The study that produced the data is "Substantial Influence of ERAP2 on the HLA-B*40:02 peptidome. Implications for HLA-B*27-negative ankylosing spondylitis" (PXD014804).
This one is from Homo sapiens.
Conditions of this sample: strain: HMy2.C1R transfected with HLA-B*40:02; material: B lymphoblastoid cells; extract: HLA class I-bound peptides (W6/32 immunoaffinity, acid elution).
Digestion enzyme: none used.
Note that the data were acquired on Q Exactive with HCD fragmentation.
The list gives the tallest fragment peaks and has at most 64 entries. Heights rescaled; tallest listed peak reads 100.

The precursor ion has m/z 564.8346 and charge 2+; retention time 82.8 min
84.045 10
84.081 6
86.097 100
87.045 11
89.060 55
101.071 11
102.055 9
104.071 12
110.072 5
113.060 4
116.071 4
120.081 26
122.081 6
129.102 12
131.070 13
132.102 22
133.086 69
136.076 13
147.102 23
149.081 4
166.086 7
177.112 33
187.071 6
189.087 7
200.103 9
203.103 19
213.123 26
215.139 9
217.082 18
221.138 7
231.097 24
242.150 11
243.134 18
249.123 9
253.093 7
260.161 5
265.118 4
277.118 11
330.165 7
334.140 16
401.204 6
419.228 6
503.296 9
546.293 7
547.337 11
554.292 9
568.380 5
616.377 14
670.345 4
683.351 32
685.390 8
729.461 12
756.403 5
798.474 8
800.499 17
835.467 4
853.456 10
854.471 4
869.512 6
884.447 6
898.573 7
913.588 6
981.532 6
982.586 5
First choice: TELNKVIAQL
Confidence: 0.99
Mods: none | Formula: C50H89N13O16 | Calculated monoisotopic mass: 1127.6550 Da | Explained intensity: 30% | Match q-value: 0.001 | Protein match: DNA repair protein RAD50 (RAD50, Q92878) | Precursor neutral mass: 1127.655 Da
Fragment matches: 86.097 immonium L/I; 231.097 b(2); 132.102 y(1); 203.103 a(2); 243.134 y(2)-NH3; 101.071 immonium Q; 242.150 y(2)-H2O; 84.045 immonium E-H2O; 102.055 immonium E; 798.474 b(7); 685.390 b(6); 898.573 y(8); 869.512 b(8); 84.081 immonium K-NH3; 260.161 y(2)